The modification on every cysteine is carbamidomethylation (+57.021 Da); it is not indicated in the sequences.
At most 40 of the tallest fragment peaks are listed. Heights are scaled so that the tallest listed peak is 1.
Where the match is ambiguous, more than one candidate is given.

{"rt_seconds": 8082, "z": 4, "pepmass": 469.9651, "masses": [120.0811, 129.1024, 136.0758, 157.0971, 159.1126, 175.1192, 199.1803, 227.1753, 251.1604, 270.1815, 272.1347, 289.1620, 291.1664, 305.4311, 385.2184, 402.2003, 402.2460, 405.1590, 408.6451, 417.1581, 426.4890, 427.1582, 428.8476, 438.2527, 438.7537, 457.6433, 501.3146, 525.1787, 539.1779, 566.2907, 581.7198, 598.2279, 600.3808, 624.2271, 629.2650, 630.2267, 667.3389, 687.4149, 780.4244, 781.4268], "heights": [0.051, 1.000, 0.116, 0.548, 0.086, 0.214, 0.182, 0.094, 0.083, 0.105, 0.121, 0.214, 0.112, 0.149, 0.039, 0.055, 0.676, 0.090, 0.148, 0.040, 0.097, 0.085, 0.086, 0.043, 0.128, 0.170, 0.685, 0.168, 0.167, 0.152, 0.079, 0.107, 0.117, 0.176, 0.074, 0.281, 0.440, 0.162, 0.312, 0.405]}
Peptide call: RM[Oxidation]PCAEDYLSVVLNR with a calcium ion in place of two protons (+37.947 Da); the site is not settled
Probability correct: 0.80
Could also be: RMP[Oxidation]CAEDYLSVVLNR with a calcium ion in place of two protons (+37.947 Da); the site is not settled, 0.10
Measured neutral mass: 1875.831 Da
Fragment matches for the first candidate:
m/z 136.0758: immonium Y
m/z 175.1192: y1
m/z 251.1604: y4++
m/z 272.1347: y2-NH3
m/z 289.1620: y2
m/z 385.2184: y3-NH3
m/z 402.2460: y3
m/z 457.6433: b7++
m/z 501.3146: y4
m/z 539.1779: b8++
m/z 600.3808: y5
m/z 630.2267: b10-H2O++
m/z 687.4149: y6

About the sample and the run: Sample origin: Macaca mulatta. Experimental condition: material: cerebrospinal fluid. Digestion enzyme: trypsin. Recorded with HCD fragmentation (instrument: Q Exactive).